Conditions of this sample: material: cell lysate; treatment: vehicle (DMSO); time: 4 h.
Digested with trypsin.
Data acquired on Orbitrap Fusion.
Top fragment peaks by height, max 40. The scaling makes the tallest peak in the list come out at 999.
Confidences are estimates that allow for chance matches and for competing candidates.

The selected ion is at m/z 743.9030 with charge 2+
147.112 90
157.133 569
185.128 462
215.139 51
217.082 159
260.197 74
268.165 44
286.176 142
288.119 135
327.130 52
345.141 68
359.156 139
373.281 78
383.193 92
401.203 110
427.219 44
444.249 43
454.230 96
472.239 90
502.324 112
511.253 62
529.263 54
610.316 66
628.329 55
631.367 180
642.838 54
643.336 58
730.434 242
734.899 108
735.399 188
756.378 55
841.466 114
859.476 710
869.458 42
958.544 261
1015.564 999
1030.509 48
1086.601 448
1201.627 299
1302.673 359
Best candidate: ALTDAGVEVEELLK (almost certain)
PTMs: none
Monoisotopic mass: 1485.7926 Da
Error: -0.8 ppm
Matched intensity: 94%
Backbone bonds with an ion: 12 of 13
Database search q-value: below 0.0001
Source protein: D-galactose/methyl-galactoside binding periplasmic protein MglB (ABID13_000051, A0A3E2VFC3)
Position in protein: 236-249
Protein's organism: Enterocloster citroniae
Neutral mass: 1485.791 Da
Residues the ladder does not order: A1-L2
What each peak is: y1 (147.112), a2 (157.133), b2 (185.128), internal LT (215.139), internal TD (217.082), y2 (260.197), b3-H2O (268.165), b3 (286.176), internal TDA (288.119), internal TDAG (345.141), y3 (373.281), b4-H2O (383.193), b4 (401.203), b5-H2O (454.230), b5 (472.239), y4 (502.324), b6-H2O (511.253), b6 (529.263), b7-H2O (610.316), b7 (628.329), y5 (631.367), y12-H2O^2+ (642.838), y12-H2O^2+ isotope (643.336), y6 (730.434), precursor-H2O^2+ (734.899), precursor-H2O^2+ isotope (735.399), y7-H2O (841.466), y7 (859.476), y8 (958.544), y9 (1015.564), y10 (1086.601), y11 (1201.627), y12 (1302.673)